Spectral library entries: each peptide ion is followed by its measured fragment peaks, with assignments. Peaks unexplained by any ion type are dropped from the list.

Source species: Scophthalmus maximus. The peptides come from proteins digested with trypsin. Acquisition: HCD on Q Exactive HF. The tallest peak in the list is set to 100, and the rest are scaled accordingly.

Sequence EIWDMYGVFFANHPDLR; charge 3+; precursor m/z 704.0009
110.071 5 (immonium H)
120.081 21 (immonium F)
136.076 10 (immonium Y)
159.092 90 (immonium W)
175.119 8 (y1)
215.139 100 (a2)
225.124 8 (b2-H2O)
243.134 18 (b2)
274.119 5 (int. WD-CO)
288.203 74 (y2)
302.114 39 (int. WD)
304.165 4 (int. GVF)
352.131 4 (int. MYG)
411.202 10 (b3-H2O)
411.717 4 (y7 2+)
433.155 8 (int. WDM)
467.159 9 (int. DMYG)
485.249 9 (y8 2+)
500.283 34 (y4)
526.230 28 (b4-H2O)
544.241 7 (b4)
558.784 22 (y9 2+)
608.320 7 (y10 2+)
628.314 5 (y11-NH3 2+)
636.828 35 (y11 2+)
637.334 41 (y11 2+ isotope)
718.359 36 (y12 2+)
751.383 21 (y6)
783.881 20 (y13 2+)
822.422 32 (y7)
841.396 22 (y14 2+)
841.895 25 (y14 2+ isotope)
925.919 5 (y15-NH3 2+)
926.429 8 (y15-NH3 2+ isotope)
934.432 17 (y15 2+)
969.489 36 (y8)
1116.558 47 (y9)
1215.618 7 (y10)
1272.651 18 (y11)
1435.722 6 (y12)
Conf.: near certain